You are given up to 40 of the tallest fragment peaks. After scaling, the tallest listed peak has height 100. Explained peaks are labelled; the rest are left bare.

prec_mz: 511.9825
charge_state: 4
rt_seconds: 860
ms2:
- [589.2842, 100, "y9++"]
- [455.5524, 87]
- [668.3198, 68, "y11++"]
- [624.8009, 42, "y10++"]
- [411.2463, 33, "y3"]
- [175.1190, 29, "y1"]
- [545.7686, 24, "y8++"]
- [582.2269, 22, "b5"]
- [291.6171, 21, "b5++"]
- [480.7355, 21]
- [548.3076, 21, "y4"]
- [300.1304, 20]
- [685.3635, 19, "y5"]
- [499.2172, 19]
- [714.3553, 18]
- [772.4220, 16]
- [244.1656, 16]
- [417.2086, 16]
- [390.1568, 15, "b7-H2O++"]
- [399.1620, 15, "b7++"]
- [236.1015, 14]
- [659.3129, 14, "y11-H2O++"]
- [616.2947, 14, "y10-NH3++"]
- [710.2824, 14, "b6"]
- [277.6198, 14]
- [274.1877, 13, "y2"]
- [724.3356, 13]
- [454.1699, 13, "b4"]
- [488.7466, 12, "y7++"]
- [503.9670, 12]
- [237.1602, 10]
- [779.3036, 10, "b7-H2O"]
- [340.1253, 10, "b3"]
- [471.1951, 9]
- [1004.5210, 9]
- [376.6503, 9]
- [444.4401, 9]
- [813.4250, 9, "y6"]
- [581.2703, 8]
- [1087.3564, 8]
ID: DSHNQQSASNYQHHHVR
How sure: 0.99
Alternatives: none
Mods: none
Intensity explained: 61%
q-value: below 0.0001
Residues whose order the peaks leave open: D1-H3

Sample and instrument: Species: Drosophila melanogaster. Sample conditions: strain: S2R+; material: cells; genotype: control knockdown (lacZ dsRNA). Cleaved with trypsin. Acquisition details: instrument Q Exactive Plus, fragmentation HCD.